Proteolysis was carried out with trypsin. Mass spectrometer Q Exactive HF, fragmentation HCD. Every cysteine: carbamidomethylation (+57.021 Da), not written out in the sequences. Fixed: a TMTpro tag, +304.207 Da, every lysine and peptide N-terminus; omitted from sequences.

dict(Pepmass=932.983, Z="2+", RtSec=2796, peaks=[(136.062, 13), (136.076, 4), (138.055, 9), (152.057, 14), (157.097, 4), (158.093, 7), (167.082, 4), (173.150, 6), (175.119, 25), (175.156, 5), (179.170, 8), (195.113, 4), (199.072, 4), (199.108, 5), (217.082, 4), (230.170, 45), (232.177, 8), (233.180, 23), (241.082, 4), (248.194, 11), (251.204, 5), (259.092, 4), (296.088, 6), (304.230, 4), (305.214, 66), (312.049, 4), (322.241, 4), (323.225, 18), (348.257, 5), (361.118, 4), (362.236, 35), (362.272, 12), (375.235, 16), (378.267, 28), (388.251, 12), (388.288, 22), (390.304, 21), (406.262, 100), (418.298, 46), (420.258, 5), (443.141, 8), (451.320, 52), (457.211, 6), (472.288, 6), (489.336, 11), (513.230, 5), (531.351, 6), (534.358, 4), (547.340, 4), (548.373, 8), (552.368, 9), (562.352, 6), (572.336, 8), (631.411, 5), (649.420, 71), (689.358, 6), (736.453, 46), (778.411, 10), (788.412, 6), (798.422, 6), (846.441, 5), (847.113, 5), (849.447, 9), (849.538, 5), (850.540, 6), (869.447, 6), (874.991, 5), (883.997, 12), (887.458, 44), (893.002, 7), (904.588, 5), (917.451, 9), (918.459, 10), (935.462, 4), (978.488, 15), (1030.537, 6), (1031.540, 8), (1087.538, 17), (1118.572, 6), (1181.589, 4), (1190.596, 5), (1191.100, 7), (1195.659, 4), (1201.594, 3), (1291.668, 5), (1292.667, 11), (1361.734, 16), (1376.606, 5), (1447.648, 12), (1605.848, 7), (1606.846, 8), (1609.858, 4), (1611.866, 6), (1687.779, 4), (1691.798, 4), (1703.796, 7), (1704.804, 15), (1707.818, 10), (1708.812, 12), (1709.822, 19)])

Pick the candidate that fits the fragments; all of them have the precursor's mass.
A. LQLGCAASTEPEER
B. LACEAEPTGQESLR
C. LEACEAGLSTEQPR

Best fit: B
The matched b and y ions number 3 for A, 12 for B and 8 for C.

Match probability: 90%
Peaks accounted for: 158.093 -> y1-NH3, 175.119 -> y1, 305.214 -> whole tag, 375.235 -> y3, 390.304 -> a1, 418.298 -> b1, 489.336 -> b2, 689.358 -> y6, 778.411 -> b4, 849.447 -> b5, 869.447 -> y8-H2O, 887.458 -> y8, 978.488 -> b6, 1087.538 -> y10, 1376.606 -> y12, 1447.648 -> y13